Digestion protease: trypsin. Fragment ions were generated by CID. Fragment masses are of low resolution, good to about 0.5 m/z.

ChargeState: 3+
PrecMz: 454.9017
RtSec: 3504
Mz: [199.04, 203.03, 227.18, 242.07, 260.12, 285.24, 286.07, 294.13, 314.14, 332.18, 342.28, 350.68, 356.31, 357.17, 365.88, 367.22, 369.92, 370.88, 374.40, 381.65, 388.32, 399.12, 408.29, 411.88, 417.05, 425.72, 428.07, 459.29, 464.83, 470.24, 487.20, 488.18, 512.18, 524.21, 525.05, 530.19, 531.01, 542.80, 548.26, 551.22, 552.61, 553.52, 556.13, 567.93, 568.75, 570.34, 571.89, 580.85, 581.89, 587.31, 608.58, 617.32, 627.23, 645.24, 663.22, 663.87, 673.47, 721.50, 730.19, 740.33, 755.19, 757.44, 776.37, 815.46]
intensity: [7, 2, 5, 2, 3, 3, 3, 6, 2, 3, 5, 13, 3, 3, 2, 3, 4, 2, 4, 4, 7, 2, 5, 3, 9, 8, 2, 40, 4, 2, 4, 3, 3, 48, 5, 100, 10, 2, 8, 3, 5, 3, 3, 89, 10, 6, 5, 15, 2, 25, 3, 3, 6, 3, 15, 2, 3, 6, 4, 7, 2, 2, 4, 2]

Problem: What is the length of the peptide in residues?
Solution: 12 residues in total.

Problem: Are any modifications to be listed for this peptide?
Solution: No.

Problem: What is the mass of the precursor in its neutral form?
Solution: The neutral mass is 1361.683 Da, from (m/z − 1.00728) × 3.

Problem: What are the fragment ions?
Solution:
| m/z | ion |
|---|---|
| 530.19 | y9²⁺ or b5-H2O |
| 459.29 | y4 |
| 587.31 | y5 |
| 580.85 | y10²⁺ |
| 663.22 | b6 |
| 350.68 | y6²⁺ |
| 417.05 | b4-H2O |
| 548.26 | b5 |
| 388.32 | y3 |
| 570.34 | y5-NH3 |
| 776.37 | b7 |
| 260.12 | y2 |
| 203.03 | b2 |
| 815.46 | y7 |

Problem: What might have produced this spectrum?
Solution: DSTMLDLQAQLK
Estimated confidence: secure, 99%

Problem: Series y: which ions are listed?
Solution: y2, y3, y4, y5, y6, y7 and y10.

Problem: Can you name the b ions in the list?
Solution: b2, b5, b6 and b7.